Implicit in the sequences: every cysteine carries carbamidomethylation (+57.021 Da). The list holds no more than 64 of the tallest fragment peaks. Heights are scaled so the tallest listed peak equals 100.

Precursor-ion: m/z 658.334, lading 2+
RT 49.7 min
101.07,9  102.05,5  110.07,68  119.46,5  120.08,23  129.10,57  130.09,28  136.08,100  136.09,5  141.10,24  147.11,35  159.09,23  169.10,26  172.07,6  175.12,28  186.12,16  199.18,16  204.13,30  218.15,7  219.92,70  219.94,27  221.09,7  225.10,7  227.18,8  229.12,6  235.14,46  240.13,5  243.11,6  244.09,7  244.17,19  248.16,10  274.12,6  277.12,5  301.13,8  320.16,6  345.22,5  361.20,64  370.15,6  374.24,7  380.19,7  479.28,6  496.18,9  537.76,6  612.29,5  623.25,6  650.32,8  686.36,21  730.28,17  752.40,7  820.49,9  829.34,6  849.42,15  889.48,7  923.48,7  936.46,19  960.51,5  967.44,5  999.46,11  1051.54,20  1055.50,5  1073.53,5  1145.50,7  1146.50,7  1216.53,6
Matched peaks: 101.07 -> Imm-Q; 110.07 -> Imm-H; 129.10 -> y1-H2O; 130.09 -> y1-NH3; 136.08 -> Imm-Y; 147.11 -> y1; 186.12 -> y2-H2O; 204.13 -> y2; 244.09 -> b2; 374.24 -> y4; 479.28 -> y9^2; 496.18 -> b4; 730.28 -> b6; 820.49 -> y8; 829.34 -> b7; 999.46 -> b9
Peptide: DQDHYAVLGLGK (prob. 99%)
Monoisotopic mass: 1314.6568 Da
Cleavages seen: 9 of 11
Source protein: LD23875p (Dmel\CG10565, Q9VP77)
Protein positions: 74-85
Organism: Drosophila melanogaster
Measured neutral mass: 1314.653 Da

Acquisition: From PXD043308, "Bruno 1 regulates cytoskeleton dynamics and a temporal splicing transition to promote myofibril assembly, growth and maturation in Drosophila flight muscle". Taxonomy: Drosophila melanogaster. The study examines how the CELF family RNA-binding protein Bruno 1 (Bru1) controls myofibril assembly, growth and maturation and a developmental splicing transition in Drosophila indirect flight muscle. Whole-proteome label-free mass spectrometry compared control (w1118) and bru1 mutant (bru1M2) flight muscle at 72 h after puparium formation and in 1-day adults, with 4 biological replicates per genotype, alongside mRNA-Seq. Experimental condition: material: flight muscle. Enzymatic digestion was performed using trypsin. Fragment spectra were generated by HCD and measured on Q Exactive HF.